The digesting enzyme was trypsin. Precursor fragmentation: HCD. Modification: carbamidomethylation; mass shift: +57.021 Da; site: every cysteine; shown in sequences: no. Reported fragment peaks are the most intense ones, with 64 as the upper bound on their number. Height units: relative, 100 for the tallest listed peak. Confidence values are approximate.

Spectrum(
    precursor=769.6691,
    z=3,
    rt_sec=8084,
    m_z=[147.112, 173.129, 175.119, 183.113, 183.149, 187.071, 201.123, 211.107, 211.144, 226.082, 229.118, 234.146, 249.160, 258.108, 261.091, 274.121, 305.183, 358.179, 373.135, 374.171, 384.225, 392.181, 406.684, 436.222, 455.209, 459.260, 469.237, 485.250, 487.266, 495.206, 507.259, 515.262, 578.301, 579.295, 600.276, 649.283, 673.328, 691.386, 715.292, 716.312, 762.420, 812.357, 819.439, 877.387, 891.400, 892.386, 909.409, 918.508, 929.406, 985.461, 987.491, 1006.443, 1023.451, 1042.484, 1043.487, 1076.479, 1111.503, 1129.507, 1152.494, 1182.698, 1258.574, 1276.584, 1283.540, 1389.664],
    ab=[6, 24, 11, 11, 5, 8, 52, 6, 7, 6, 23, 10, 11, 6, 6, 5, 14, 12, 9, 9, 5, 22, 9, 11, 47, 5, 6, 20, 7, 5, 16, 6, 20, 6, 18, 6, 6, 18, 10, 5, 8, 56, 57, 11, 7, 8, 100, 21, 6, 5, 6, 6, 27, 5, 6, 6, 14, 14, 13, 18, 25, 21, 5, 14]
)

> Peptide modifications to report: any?
No, there is none to report.

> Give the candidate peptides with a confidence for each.
1) EVYIDAADFMENPPDDYFR, probability 0.99

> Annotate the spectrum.
y(1) 175.119; int DA 187.071; a(2) 201.123; b(2)-H2O 211.107; b(2) 229.118; int DAA 258.108; int ME 261.091; int DAAD 373.135; b(3)-H2O 374.171; b(3) 392.181; y(6)²⁺ 406.684; y(7)²⁺ 455.209; y(3) 485.250; y(4) 600.276; y(6) 812.357; b(8) 877.387; y(7)-H2O 891.400; y(7)-NH3 892.386; y(7) 909.409; b(9)-H2O 1006.443; y(8) 1023.451; y(9) 1152.494; y(10) 1283.540
Probably mixed in: SLLFEEHEGSFLVGALAAMASK (3+), giving y(1) 147.112; y(2) 234.146; y(3) 305.183; y(4) 436.222; y(5) 507.259; y(8) 762.420; y(9) 819.439; y(10) 918.508; b(8) 985.461; b(9) 1042.484; b(10) 1129.507; b(11) 1276.584; b(12) 1389.664